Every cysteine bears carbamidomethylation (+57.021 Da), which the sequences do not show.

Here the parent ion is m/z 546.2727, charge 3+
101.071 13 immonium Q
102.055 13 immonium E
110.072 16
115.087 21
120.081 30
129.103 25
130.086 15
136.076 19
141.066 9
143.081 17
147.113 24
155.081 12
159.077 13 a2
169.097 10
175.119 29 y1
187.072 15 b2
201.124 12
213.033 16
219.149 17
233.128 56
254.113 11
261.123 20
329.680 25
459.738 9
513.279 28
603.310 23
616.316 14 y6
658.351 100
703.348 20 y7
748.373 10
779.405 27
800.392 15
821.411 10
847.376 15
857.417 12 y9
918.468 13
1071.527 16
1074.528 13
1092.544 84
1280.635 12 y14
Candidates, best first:
* GELGPAGPTGPSGAQGQR (0.90)
Formula: C67H109N23O25
Error: -0.1 ppm
Cleavages seen: 6 of 17
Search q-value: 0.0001
Taxon: Danio rerio
Observed mass: 1635.796 Da

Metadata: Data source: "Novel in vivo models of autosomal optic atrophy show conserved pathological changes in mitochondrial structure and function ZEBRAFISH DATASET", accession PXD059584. Organism(s): Danio rerio. Sample details: material: larval heads. Enzyme: trypsin. Recorded on Q Exactive. Fragment m/z values are singly charged equivalents where a charge could be assigned, and as recorded otherwise.